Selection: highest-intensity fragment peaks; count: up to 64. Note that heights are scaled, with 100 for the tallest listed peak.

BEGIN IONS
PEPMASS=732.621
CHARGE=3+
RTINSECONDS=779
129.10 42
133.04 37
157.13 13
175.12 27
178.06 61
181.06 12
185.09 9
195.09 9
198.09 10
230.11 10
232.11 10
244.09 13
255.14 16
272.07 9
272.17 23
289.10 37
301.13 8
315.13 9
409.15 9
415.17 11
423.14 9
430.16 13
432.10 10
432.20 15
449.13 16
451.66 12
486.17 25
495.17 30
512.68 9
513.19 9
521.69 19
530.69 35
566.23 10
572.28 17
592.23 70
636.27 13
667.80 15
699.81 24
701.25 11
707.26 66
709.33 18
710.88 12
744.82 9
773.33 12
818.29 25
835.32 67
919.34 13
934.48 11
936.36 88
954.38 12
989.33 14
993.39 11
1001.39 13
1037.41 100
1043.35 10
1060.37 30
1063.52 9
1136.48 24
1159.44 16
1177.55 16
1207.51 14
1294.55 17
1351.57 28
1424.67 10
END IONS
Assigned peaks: 175.12 [y1 +R], 272.17 [y2 +P], 432.20 [y3 +C[Carbamidomethyl]], 592.23 [y4 +C[Carbamidomethyl]], 707.26 [y5 +D], 835.32 [y6 +Q], 936.36 [y7 +T], 1037.41 [y8 +T], 1136.48 [y9 +V], 1207.51 [y10 +A], 1294.55 [y11 +S], 1351.57 [y12 +G], 744.82 [y13^2 +H], 954.38 [y16^2 +C[Carbamidomethyl]VC[Carbamidomethyl]], 289.10 [b2 +C[Carbamidomethyl]Q], 449.13 [b3 +C[Carbamidomethyl]], 423.14 [b6^2 +VC[Carbamidomethyl]H], 451.66 [b7^2 +G], 989.33 [b8 +S], 495.17 [b8^2], 1060.37 [b9 +A], 530.69 [b9^2], 1159.44 [b10 +V], 255.14 [y2-17], 415.17 [y3-17], 818.29 [y6-17], 409.15 [y6-18^2], 919.34 [y7-17], 272.07 [b2-17], 432.10 [b3-17], 486.17 [b8-18^2], 1043.35 [b9-17], 521.69 [b9-18^2], 133.04 [a1], 195.09 [internal HG], 230.11 [internal TQ], 244.09 [internal QD]
Top hit: C[Carbamidomethyl]QC[Carbamidomethyl]VC[Carbamidomethyl]HGSAVTTQDC[Carbamidomethyl]C[Carbamidomethyl]PR, 99%
Modifications: carbamidomethylation on C1, carbamidomethylation on C3, carbamidomethylation on C5, carbamidomethylation on C15 and carbamidomethylation on C16
Calculated mass: 2194.8435 Da
Share of listed intensity explained: 71%
Observed mass: 2194.841 Da

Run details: Species sampled: Homo sapiens. Recorded for this sample: clinical group: histologically normal; time: adult; material: natural killer cells; extract: basic reversed-phase peptide fractionation; method: basic reversed-phase fractionation, LTQ Orbitrap Elite; fraction: 15. Ion dissociation was performed by HCD.